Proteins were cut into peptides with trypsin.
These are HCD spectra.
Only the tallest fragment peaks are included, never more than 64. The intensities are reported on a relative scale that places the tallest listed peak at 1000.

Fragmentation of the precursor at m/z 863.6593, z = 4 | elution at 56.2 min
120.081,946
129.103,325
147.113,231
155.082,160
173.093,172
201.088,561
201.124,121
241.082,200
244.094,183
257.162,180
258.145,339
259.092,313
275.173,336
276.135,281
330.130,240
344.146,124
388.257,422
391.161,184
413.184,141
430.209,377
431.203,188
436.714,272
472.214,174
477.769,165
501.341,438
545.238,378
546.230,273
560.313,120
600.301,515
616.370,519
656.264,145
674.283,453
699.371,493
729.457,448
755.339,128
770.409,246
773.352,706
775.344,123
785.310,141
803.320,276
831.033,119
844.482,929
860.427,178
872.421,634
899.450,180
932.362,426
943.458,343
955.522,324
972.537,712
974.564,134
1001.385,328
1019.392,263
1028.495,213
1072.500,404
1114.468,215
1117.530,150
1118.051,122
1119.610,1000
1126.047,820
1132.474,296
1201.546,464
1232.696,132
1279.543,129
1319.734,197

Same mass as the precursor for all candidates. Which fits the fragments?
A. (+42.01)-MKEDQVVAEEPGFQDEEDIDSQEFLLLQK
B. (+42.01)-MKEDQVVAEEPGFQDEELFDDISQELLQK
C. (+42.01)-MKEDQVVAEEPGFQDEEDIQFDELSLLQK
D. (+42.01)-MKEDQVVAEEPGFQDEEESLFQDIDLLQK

Candidate D.

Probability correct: 0.99
Fragment ions: 147.113 is y1+, 275.173 is y2+, 388.257 is y3+, 501.341 is y4+, 616.370 is y5+, 729.457 is y6+, 844.482 is y7+, 972.537 is y8+, 1119.610 is y9+, 560.313 is y9++, 1232.696 is y10+, 1319.734 is y11+, 1126.047 is y19++, 431.203 is b3+, 546.230 is b4+, 674.283 is b5+, 773.352 is b6+, 872.421 is b7+, 436.714 is b7++, 943.458 is b8+, 1072.500 is b9+, 1201.546 is b10+, 129.103 is y1-H2O+, 257.162 is y2-H2O+, 258.145 is y2-NH3+, 955.522 is y8-NH3+, 477.769 is y8-H2O++, 1117.530 is y19-NH3++, 413.184 is b3-H2O+, 755.339 is b6-H2O+, 155.082 is internal PG, 173.093 is internal AE-CO, 201.088 is internal AE, 201.124 is internal SL, 241.082 is internal EE-H2O, 244.094 is internal DQ, 259.092 is internal EE, 276.135 is internal FQ, 330.130 is internal AEE, 344.146 is internal DID, 391.161 is internal FQD, 430.209 is internal PGFQ, 545.238 is internal PGFQD, 120.081 is imm F